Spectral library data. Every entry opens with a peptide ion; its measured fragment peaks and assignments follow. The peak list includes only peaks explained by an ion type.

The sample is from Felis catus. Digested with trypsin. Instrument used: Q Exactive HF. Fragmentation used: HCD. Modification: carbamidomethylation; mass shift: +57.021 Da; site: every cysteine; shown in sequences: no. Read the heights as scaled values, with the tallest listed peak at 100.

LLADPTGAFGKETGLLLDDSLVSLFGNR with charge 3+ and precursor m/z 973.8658
158.092	9	y1-NH3
171.113	19	int. GL
173.129	18	int. SL-CO
175.119	44	y1
181.097	13	int. PT-H2O
183.113	10	int. SL-H2O
185.128	11	int. LA
186.123	14	int. GK
199.108	19	int. PT
199.181	100	a2
201.124	32	int. SL
227.176	67	b2
229.118	20	int. LD
256.130	10	int. PTG
300.156	18	int. LAD
327.167	14	int. PTGA
346.181	22	y3
413.238	10	b4
493.255	27	y4
606.339	18	y5
693.371	49	y6
792.439	44	y7
905.508	14	y8
992.555	31	y9
1107.576	28	y10
1222.616	43	y11
1335.702	25	y12
1448.766	13	y13
1618.863	10	y15
1719.935	9	y16
Assignment confidence: high, 99%

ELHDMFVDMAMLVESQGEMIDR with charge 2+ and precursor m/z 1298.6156
215.139	100	a2
225.123	28	b2-H2O
243.133	28	b2
290.147	34	y2
380.194	44	b3
495.222	96	b4
608.254	27	b5-H2O
626.267	27	b5
935.432	27	y8
987.430	27	b8
1163.532	40	y10
1276.621	38	y11
1609.719	35	y14
1724.763	34	y15
1823.829	44	y16
Assignment confidence: fairly high, 90%

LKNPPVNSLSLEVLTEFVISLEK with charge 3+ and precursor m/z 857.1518
183.113	12	int. SL-H2O
185.165	22	int. VL-CO
187.144	11	int. LT-CO
197.129	21	int. PV
201.123	63	int. SL
213.160	24	int. VL
215.139	18	int. LT
229.118	16	int. EV
231.097	20	int. TE
242.186	38	b2
243.135	25	int. LE
247.144	14	int. FV
258.144	33	y2-H2O
276.157	27	y2
294.181	20	int. PPV
311.171	12	int. PVN
330.168	26	int. SLE
356.230	28	b3
376.188	19	int. EFV
378.167	35	int. TEF
389.239	31	y3
408.226	28	int. NPPV
443.253	13	int. LSLE
476.272	100	y4
589.355	49	y5
646.862	15	b12++
688.434	23	y6
696.396	12	b13++
835.501	44	y7
850.477	11	b8
964.539	37	y8
1032.572	15	b10-H2O
1050.589	17	b10
1065.585	86	y9
1178.669	53	y10
1277.733	21	y11
1292.717	29	b12
1391.787	12	b13
1406.764	14	y12
Assignment confidence: high, 99%

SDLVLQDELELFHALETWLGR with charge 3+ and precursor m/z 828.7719
120.081	86	immonium F
157.134	12	int. AL-CO
159.092	36	immonium W
175.071	9	a2
175.119	29	y1
185.128	10	int. AL
185.165	27	int. LV-CO
201.124	17	int. DL-CO
203.066	39	b2
213.160	22	int. LV
215.139	22	int. EL-CO
216.099	9	int. QD-CO
217.082	7	int. DE-CO
225.124	9	int. EL-H2O
229.118	12	int. DL
232.140	9	y2
242.150	16	int. LQ
243.134	24	int. EL
244.093	14	int. QD
245.075	12	int. DE
288.157	8	a3
298.140	9	b3-H2O
316.151	100	b3
328.188	11	int. DLV
345.225	7	y3
357.177	11	int. LQD
358.160	12	int. DEL
373.137	13	int. QDE
387.222	8	a4
415.220	18	b4
486.219	10	int. LQDE
487.205	9	int. DELE
531.305	9	y4
541.794	12	y9++
632.349	15	y5
761.394	12	y6
874.478	25	y7
945.515	47	y8
1082.576	45	y9
1229.644	40	y10
1342.735	20	y11
1471.770	17	y12
Assignment confidence: high, 99%

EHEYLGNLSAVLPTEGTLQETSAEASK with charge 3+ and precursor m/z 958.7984
234.146	23	y2
267.108	19	b2
305.183	22	y3
310.140	17	int. PTE-H2O
328.150	19	int. PTE
513.238	44	b9-H2O++
548.753	20	b10-H2O++
592.291	31	y6
672.297	30	b5
693.338	29	y7
774.876	26	y15++
822.385	27	y8
843.365	43	b7
933.416	18	y9-NH3
950.446	34	y9
956.445	44	b8
1025.473	28	b9-H2O
1063.527	19	y10
1096.511	41	b10-H2O
1114.515	44	b10
1213.585	60	b11
1221.591	33	y12
1326.682	29	b12
1350.661	19	y13
1530.742	20	y15-H2O
1548.746	100	y15
Assignment confidence: high, 99%